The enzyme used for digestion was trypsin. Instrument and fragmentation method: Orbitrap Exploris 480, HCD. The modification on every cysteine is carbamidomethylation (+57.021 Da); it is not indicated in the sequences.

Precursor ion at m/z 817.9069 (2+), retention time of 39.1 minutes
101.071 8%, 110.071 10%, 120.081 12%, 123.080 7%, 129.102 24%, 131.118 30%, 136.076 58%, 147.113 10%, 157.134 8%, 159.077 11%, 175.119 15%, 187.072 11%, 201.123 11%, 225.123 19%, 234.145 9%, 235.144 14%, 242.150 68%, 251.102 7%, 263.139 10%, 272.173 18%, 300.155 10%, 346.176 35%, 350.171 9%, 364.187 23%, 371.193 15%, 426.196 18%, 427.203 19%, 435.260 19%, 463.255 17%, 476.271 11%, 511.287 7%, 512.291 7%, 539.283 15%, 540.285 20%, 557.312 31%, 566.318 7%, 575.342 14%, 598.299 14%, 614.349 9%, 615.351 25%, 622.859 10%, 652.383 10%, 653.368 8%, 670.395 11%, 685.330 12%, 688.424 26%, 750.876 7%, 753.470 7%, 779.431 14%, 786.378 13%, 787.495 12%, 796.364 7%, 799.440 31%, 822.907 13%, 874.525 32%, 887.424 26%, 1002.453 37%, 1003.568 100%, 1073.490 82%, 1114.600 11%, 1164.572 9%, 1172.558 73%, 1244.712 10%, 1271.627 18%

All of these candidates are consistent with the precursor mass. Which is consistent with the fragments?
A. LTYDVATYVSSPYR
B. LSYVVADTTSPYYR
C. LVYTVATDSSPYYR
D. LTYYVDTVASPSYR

B, namely LSYVVADTTSPYYR.

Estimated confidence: near certain
Assignments:
y9: 1073.490
y10: 1172.558
imm Y: 136.076
y8: 1002.453
b3-H2O: 346.176
y7: 887.424
b6-H2O: 615.351
b3: 364.187
a4: 435.260
y11: 1271.627
b4: 463.255
y1: 175.119
y4: 598.299
y6: 786.378
y5: 685.330
b2: 201.123
int(SYV): 350.171